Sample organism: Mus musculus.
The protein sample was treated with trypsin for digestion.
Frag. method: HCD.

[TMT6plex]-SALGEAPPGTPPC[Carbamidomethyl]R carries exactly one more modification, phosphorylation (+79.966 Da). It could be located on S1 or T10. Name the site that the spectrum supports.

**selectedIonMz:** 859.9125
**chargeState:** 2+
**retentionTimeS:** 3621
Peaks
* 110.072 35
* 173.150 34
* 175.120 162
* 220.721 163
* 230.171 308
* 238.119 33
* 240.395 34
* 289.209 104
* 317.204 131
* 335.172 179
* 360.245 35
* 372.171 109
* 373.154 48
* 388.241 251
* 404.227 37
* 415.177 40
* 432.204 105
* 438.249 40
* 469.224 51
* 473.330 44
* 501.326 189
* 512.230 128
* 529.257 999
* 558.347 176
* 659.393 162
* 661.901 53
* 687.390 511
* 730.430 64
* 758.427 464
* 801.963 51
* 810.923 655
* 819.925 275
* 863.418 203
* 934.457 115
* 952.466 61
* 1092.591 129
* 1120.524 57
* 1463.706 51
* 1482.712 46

The modification is assigned to T10: [TMT6plex]-SALGEAPPGT[Phospho]PPC[Carbamidomethyl]R. T10 fits b2 at 388.241, b5 at 687.390 and b6 at 758.427; the alternative, S1, fails to.

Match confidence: 99%
Marked peaks:
  175.120 y1
  230.171 whole tag
  289.209 a1
  317.204 b1
  360.245 a2
  388.241 b2
  415.177 y3-17
  432.204 y3
  473.330 a3
  501.326 b3
  512.230 y4-17
  529.257 y4
  558.347 b4
  659.393 a5
  687.390 b5
  730.430 a6
  758.427 b6
  810.923 prec-98(2+)
  863.418 y8-98
  934.457 y9-98
  1092.591 b10-98
  1120.524 y11-98